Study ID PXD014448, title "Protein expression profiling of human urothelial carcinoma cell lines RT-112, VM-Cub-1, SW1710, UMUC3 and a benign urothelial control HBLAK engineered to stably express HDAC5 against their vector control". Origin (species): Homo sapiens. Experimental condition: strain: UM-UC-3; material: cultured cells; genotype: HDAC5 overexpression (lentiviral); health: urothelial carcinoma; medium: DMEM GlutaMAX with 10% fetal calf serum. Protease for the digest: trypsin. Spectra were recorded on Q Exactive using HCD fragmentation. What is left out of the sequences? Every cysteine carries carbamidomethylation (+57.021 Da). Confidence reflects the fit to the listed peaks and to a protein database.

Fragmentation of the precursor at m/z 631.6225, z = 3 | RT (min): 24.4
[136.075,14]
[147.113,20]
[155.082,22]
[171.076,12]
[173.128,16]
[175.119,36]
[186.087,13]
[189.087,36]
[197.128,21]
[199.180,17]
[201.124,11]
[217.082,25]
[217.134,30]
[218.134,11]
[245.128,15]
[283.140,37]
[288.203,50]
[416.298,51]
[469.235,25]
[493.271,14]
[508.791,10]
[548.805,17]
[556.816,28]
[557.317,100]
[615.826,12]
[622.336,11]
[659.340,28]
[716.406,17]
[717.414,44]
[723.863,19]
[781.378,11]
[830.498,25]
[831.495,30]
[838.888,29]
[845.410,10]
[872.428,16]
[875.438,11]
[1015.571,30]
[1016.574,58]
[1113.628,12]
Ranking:
* SEDDESGAGELTREELR | 90%
Modifications: none
Formula: C74H121N23O35
Precursor error: +3.2 ppm
Explained intensity: 26%
Backbone bonds with an ion: 7 of 16
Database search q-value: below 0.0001
From protein: DNA replication licensing factor MCM7 (MCM7, P33993)
Location: 309-325
Organism: Homo sapiens
Fragment assignments:
y1+ +R 175.119
y2+ +L 288.203
y11++ 615.826
y12++ +S 659.340
y13++ +E 723.863
y14++ +D 781.378
y15++ +D 838.888
b2+ +SE 217.082
a2+ 189.087
int GAG 186.087